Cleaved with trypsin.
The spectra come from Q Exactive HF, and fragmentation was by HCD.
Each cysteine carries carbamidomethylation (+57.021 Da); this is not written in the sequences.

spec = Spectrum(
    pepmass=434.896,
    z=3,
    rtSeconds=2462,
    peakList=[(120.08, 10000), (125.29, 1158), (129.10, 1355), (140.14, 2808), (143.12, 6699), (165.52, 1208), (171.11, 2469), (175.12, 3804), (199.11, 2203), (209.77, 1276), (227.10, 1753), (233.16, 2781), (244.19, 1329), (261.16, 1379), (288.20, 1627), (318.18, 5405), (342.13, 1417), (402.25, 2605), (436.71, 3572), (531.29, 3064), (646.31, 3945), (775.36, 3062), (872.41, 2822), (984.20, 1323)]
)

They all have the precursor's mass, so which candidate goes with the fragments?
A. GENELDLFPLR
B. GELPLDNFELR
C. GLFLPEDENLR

C fits best. The matched b and y ions number 2 for A, 2 for B and 10 for C.

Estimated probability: 0.99
What each peak is:
m/z 120.08: Imm-F
m/z 143.12: a2
m/z 318.18: b3
m/z 646.31: y5
m/z 175.12: y1
m/z 436.71: y7^2
m/z 531.29: y4
m/z 775.36: y6
m/z 872.41: y7
m/z 233.16: int LF-28
m/z 402.25: y3
m/z 171.11: b2
m/z 199.11: int PE-28
m/z 227.10: int PE
m/z 288.20: y2
m/z 342.13: int PED
m/z 261.16: int LF